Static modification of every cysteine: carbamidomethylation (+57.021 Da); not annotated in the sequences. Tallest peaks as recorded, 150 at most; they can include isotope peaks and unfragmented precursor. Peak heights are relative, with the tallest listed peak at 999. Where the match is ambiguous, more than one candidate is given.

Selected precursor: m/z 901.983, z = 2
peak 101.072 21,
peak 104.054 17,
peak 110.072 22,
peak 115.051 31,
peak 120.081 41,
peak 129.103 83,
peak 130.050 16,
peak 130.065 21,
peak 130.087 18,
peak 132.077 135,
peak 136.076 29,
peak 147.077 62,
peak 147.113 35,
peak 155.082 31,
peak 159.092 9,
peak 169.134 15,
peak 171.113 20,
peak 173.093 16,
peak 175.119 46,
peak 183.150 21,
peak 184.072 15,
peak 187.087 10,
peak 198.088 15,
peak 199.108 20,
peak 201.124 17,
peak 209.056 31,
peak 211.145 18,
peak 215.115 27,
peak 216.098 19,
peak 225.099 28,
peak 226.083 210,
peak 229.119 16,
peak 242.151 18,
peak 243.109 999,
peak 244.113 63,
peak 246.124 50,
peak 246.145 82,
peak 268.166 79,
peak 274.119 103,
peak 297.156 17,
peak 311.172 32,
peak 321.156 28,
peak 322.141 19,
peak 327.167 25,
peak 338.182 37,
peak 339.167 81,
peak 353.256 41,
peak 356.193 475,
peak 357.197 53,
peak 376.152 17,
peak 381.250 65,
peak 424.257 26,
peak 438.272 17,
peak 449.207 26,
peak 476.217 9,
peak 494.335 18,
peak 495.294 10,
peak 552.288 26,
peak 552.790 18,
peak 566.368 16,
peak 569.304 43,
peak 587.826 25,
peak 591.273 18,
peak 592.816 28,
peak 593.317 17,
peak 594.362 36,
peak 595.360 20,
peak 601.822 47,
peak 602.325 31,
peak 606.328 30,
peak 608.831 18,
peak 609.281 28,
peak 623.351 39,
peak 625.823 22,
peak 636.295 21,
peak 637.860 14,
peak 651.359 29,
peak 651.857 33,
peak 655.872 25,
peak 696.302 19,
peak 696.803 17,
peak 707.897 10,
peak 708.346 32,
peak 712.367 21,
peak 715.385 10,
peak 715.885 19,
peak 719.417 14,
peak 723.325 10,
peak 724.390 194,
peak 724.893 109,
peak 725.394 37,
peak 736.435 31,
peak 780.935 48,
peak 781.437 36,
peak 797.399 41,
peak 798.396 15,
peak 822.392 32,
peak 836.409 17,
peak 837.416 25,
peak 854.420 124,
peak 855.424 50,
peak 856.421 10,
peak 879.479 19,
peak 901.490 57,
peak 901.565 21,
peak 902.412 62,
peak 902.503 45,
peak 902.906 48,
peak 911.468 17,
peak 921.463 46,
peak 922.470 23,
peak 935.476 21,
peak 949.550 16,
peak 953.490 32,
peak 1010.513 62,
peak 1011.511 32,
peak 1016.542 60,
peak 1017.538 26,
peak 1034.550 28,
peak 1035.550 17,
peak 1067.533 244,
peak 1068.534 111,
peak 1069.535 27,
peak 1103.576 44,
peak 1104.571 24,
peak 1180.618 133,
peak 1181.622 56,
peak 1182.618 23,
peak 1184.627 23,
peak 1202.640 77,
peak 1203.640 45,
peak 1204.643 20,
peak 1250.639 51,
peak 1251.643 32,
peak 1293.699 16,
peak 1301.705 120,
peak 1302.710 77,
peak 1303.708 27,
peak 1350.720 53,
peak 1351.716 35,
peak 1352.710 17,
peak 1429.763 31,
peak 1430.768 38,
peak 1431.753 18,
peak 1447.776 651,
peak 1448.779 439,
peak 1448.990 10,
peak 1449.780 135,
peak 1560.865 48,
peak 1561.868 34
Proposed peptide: NQLPGLLGGVGPMHSVVQ [almost certain]
PTMs: none; Elemental formula: C79H131N23O23S; Calculated monoisotopic mass: 1801.9509 Da; Bond coverage: 13 of 17; Measured neutral mass: 1801.951 Da
Fragment annotation: Q immonium at 101.072, M immonium at 104.054, H immonium at 110.072, internal GG at 115.051, y1-NH3 at 130.050, y1 at 147.077, internal PG at 155.082, internal GL at 171.113, internal LP-CO at 183.150, internal LP at 211.145, a2 at 215.115, b2-H2O at 225.099, b2-NH3 at 226.083, y2-NH3 at 229.119, internal QL at 242.151, b2 at 243.109, b2+i at 244.113, y2 at 246.145, internal LPG at 268.166, internal GVGP at 311.172, b3-H2O at 338.182, b3-NH3 at 339.167, b3 at 356.193, b3+i at 357.197, internal LPGL at 381.250, internal PGLLG at 438.272, internal PGLLGG at 495.294, y5 at 569.304, a6 at 595.360, b6-NH3 at 606.328, b6 at 623.351, y15-H2O^2 at 715.385, y15-NH3^2 at 715.885, b7-NH3 at 719.417, y15^2 at 724.390, y15^2+i at 724.893, y15^2+2i at 725.394, b7 at 736.435, y16^2 at 780.935, y16^2+i at 781.437, y7 at 797.399, y7+i at 798.396, y8-H2O at 836.409, y8 at 854.420, y8+i at 855.424, y8+2i at 856.421, y9-H2O at 935.476, b10 at 949.550, y9 at 953.490, y10 at 1010.513, y10+i at 1011.511, y11 at 1067.533, y11+i at 1068.534, y11+2i at 1069.535, y12 at 1180.618, y12+i at 1181.622, y12+2i at 1182.618, y13 at 1293.699, y14 at 1350.720, y14+i at 1351.716, y14+2i at 1352.710, y15-H2O at 1429.763, y15-H2O+i at 1430.768, y15 at 1447.776, y15+i at 1448.779, y15+2i at 1449.780, y16 at 1560.865, y16+i at 1561.868

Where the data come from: The sample derives from Homo sapiens. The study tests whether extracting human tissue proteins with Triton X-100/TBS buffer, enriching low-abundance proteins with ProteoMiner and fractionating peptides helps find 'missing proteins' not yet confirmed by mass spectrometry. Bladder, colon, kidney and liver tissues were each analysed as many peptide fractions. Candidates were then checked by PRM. These are HCD spectra.